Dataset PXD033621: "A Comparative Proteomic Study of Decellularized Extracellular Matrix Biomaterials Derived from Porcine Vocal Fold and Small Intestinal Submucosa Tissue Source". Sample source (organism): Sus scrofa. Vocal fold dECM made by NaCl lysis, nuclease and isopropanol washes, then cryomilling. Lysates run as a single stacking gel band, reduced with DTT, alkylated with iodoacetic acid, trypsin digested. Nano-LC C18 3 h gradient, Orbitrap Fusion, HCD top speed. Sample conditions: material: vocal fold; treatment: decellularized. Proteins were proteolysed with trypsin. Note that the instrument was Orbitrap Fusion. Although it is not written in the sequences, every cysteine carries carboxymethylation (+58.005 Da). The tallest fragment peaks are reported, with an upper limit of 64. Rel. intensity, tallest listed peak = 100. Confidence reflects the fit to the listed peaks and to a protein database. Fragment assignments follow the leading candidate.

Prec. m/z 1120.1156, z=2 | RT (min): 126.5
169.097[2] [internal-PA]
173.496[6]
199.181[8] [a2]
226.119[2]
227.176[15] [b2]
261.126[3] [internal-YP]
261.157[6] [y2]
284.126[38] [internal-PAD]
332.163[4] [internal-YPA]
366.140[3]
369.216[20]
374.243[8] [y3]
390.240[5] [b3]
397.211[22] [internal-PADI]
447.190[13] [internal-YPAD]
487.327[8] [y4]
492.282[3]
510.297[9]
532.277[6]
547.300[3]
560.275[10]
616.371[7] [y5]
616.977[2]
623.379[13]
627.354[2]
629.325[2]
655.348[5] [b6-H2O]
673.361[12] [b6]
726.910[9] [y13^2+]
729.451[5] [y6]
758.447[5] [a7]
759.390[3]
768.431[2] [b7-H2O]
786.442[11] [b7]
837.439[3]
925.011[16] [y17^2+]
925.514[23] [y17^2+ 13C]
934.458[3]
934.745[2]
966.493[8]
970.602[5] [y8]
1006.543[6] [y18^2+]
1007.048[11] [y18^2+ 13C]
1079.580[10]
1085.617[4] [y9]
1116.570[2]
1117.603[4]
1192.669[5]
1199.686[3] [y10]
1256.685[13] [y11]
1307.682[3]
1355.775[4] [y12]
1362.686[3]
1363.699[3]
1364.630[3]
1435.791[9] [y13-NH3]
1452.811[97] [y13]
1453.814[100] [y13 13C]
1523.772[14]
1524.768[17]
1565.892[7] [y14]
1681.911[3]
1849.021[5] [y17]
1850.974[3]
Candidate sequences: {"LLYPADIPVGNDQLLEILNK isolated at M+1": "90%"}
Elemental formula: C103H168N24O31
Observed mass: 2238.217 Da (M+1 peak)